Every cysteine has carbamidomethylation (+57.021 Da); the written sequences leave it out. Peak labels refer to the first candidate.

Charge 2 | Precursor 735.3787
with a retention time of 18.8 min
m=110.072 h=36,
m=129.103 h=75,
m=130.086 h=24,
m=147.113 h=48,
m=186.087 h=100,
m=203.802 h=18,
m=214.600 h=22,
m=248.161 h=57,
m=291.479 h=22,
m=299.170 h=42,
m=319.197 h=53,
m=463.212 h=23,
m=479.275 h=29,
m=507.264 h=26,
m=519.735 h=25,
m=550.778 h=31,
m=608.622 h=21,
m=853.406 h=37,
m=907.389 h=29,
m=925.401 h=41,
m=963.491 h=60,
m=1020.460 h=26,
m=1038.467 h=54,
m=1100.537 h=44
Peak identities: 110.072 immonium H; 129.103 y_1-H2O; 130.086 y_1-NH3; 147.113 y_1; 186.087 b_2; 248.161 y_2; 299.170 b_3; 319.197 y_3; 479.275 a_5; 507.264 b_5; 519.735 b_10++; 550.778 y_10++; 907.389 b_9-H2O; 925.401 b_9; 963.491 y_9; 1020.460 b_10-H2O; 1038.467 b_10; 1100.537 y_10
Candidate: ANIAHGCNSILATK (prob. 99%)
Formula: C61H104N20O20S
Bond coverage: 9 of 13
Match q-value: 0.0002
Observed mass: 1468.743 Da
Peptide ends: one end was not made by the enzyme
Order taken from the database: A1-N2, G6-S9

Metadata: The sample was digested using trypsin. Run on Q Exactive HF, fragmented with HCD.